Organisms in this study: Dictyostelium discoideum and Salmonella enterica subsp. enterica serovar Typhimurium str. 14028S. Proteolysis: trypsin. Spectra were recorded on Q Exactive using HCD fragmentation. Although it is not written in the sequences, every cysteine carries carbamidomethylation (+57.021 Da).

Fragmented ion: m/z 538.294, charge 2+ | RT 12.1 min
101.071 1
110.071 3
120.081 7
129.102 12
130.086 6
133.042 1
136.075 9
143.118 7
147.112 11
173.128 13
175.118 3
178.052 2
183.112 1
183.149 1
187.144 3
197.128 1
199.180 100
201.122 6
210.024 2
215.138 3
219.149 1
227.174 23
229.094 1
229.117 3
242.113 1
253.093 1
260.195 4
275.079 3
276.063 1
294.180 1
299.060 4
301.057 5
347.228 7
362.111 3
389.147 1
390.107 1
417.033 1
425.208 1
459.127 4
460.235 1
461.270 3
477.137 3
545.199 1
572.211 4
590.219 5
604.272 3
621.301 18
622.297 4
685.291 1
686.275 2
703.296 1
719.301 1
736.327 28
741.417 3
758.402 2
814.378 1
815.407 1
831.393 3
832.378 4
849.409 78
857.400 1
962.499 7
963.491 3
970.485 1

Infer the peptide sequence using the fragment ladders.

Since the precursor at m/z 538.294 has charge 2+, its neutral mass is 1074.573 Da.

y ions: C-terminus first, starting mass water plus a proton (19.018):
y1 147.112: +128.094 = K
y2 260.195: +113.083 = L/I
y3 347.228: +87.033 = S
y4 461.270: +114.042 = N
y5 621.301: +160.031 = C(+57.02)
y6 736.327: +115.026 = D
y7 849.409: +113.082 = L/I
y8 962.499: +113.090 = L/I
Gap between the last y ion and the whole peptide (MH+): 113.08 = L/I

LILDCNSLK matches; calculated mass 1074.574 Da. Note that the steps do not separate L from I.

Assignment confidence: confident
Annotated peaks: 129.102 is y1-H2O; 130.086 is y1-NH3; 133.042 is Imm-C(cam); 147.112 is y1; 173.128 is int. SL-CO; 183.112 is int. SL-H2O; 199.180 is a2; 201.122 is int. SL; 227.174 is b2; 229.117 is int. LD; 260.195 is y2; 275.079 is int. CN; 276.063 is int. DC; 347.228 is y3; 362.111 is int. CNS; 389.147 is int. LDC; 390.107 is int. DCN; 425.208 is y7++; 461.270 is y4; 477.137 is int. DCNS; 604.272 is y5-NH3; 621.301 is y5; 719.301 is y6-NH3; 736.327 is y6; 831.393 is y7-H2O; 832.378 is y7-NH3; 849.409 is y7; 962.499 is y8